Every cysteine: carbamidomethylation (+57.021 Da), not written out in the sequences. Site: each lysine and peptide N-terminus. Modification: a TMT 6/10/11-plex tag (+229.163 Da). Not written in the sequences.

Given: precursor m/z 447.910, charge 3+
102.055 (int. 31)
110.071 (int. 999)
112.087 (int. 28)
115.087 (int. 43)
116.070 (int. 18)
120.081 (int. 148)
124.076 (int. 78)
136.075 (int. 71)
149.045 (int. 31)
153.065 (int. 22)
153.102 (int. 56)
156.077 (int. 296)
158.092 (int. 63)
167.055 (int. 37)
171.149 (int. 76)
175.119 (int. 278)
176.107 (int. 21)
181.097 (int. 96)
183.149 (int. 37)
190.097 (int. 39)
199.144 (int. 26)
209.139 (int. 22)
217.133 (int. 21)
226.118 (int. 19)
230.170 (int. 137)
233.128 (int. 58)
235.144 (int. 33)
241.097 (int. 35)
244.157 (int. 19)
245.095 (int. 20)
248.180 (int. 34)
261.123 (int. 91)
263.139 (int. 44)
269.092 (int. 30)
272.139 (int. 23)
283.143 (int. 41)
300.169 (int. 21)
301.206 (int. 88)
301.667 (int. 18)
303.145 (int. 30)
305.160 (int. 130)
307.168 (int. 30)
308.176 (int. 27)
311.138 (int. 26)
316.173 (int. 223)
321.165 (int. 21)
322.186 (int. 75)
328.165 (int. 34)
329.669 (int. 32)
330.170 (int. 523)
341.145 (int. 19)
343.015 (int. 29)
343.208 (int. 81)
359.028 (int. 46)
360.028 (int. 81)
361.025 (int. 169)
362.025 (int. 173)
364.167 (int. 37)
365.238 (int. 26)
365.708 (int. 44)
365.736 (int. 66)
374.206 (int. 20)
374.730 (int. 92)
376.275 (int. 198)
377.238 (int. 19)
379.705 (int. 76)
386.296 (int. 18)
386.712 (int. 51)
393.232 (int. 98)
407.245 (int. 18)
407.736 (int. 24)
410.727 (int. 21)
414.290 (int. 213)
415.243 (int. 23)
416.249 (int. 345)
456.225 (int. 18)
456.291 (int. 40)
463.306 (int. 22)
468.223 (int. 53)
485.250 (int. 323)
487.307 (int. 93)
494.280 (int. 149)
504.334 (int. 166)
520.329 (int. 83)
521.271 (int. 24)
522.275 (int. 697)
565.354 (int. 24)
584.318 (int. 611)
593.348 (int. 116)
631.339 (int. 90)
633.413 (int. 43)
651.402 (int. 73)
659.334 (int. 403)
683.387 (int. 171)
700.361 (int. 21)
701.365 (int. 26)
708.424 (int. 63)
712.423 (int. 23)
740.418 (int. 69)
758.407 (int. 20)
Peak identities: y1 at 175.119, y2 at 322.186, y3 at 485.250, y4 at 584.318, y5 at 683.387, y6++ at 410.727, b1 at 393.232, b2 at 522.275, b3 at 659.334, b3++ at 330.170, b4 at 758.407, b4++ at 379.705, y1-NH3 at 158.092, y2-NH3 at 305.160, y3-NH3 at 468.223, b3-H2O++ at 321.165, a1 at 365.238, a2 at 494.280, a3 at 631.339, int(VV-CO) at 171.149, int(VV) at 199.144, int(VY-CO) at 235.144, int(VY) at 263.139, int(YF-CO) at 283.143, int(YF) at 311.138, imm(E) at 102.055, imm(H) at 110.071, imm(R-NH3) at 112.087, imm(F) at 120.081, imm(Y) at 136.075, cleaved tag at 230.170
Possible sequences:
1. YEHVVYFR	confident
Explained intensity: 56%
Bonds covered: 7 of 7
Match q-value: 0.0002
Neutral mass: 1340.708 Da
Order not fixed by the main ion series: none

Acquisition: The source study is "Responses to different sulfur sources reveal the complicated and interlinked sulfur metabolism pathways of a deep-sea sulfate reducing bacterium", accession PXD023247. This one is from Oceanidesulfovibrio marinus. Sample details: run type: fraction series; strain: CS1; material: cells. Digestion: trypsin. Peptides were fragmented with HCD and the spectra were recorded on Q Exactive Plus.